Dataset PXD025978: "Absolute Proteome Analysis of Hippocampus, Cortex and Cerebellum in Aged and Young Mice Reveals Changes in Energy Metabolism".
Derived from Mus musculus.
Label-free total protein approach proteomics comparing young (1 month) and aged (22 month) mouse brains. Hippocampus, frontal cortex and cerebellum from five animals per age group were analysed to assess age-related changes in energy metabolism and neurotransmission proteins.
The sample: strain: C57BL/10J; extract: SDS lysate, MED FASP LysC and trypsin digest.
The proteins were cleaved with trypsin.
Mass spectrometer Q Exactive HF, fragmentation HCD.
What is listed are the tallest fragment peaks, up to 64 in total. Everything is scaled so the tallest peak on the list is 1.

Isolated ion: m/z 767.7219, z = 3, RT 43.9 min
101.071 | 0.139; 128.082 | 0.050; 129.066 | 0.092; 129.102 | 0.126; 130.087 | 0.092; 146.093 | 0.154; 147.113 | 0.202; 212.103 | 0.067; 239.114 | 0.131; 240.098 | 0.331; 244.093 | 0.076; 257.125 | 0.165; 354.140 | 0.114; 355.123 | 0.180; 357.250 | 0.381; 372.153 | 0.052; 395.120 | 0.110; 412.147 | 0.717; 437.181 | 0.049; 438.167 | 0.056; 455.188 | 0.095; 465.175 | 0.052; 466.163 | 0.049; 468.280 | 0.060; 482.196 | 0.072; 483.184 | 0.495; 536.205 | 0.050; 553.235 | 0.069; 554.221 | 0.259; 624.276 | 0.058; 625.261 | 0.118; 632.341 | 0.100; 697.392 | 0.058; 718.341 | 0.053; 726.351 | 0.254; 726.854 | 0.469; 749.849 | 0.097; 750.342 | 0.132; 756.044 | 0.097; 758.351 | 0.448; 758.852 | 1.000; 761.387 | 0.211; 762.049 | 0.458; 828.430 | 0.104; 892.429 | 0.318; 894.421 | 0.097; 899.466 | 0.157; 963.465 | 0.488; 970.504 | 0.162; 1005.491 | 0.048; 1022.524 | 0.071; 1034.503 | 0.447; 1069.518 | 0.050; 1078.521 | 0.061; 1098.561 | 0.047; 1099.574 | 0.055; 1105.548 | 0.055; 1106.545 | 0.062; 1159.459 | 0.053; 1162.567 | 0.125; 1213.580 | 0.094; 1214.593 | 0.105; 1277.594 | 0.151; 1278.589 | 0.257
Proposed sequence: QEIDNARELQEQRDSLTQK
Probability: 60%
Neutral mass: 2300.144 Da
Assigned peaks: 147.113 = y(1) | 1022.524 = y(17)++ | 1069.518 = b(9) | 963.465 = b(16)++ | 129.102 = y(1)-H2O | 130.087 = y(1)-NH3 | 1214.593 = y(10)-H2O | 899.466 = y(15)-H2O++ | 1078.521 = y(18)-NH3++ | 240.098 = b(2)-H2O | 1005.491 = b(17)-NH3++ | 101.071 = a(1) | 762.049 = precursor-NH3+++
Probably mixed in: QQDGAAAMEM(+15.99)QPLK (2+, m/z 767.36): 257.125 = b(2) | 357.250 = y(3) | 372.153 = b(3) | 632.341 = y(5) | 761.387 = y(6) | 892.429 = y(7) | 1034.503 = y(9) | 1162.567 = y(11) | 1277.594 = y(12)